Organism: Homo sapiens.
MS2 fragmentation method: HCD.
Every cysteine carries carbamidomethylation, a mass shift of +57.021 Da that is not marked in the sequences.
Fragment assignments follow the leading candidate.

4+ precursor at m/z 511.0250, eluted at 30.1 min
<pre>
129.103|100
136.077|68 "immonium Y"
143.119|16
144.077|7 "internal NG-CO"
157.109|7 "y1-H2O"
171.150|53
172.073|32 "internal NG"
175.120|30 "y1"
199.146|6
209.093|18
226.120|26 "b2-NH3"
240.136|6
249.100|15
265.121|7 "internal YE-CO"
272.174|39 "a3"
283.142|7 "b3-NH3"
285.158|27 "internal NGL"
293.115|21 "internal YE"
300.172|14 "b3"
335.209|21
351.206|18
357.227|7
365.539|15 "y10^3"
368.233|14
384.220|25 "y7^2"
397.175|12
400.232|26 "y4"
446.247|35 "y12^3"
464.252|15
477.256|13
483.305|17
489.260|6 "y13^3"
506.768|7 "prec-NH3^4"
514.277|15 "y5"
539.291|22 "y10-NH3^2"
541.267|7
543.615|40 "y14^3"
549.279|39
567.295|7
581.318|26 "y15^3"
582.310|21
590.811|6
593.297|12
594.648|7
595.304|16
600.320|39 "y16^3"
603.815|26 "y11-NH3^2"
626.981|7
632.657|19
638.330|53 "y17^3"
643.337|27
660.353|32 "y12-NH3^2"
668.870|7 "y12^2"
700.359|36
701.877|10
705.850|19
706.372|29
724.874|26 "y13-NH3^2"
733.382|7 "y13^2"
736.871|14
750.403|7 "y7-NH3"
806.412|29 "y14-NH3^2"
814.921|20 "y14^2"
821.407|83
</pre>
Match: KNGLYEIENGRPRNPAGR
Conf.: near certain
Formula: C86H141N31O27; Mass error: +4.7 ppm; Matched intensity: 52%; Cleavages seen: 11 of 17; Organism: Homo sapiens